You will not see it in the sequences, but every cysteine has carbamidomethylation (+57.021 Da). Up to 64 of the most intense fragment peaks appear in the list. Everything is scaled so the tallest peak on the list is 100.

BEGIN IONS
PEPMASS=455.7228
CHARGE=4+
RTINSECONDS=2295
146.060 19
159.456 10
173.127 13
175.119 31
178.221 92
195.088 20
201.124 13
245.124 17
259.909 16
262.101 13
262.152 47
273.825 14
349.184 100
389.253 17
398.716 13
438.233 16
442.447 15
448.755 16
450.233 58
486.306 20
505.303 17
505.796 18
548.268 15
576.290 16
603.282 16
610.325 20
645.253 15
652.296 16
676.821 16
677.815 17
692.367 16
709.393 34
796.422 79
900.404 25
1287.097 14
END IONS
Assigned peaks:
175.119 → y1
262.152 → y2
349.184 → y3
450.233 → y4
652.296 → y6
900.404 → y8
245.124 → y2-NH3
576.290 → b9-NH3++
676.821 → b11-H2O++
Match: QK(gg)QNLGHFTSDTSSR (0.90)
PTMs: a diglycine remnant of ubiquitin on K2
Calculated mass: 1818.8609 Da
Mass error: +0.7 ppm
Bonds covered: 6 of 14
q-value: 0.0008
Organism: Homo sapiens
Order not fixed by the main ion series: Q1-H7, F8-T9, S10-D11

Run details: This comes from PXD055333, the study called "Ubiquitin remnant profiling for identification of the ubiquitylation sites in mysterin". The material is from Homo sapiens. The sample: strain: HEK293T; material: cells; extract: K-ε-GG ubiquitin remnant peptide enrichment. Peptides were generated by digestion with trypsin. Measured on Orbitrap Fusion Lumos (HCD).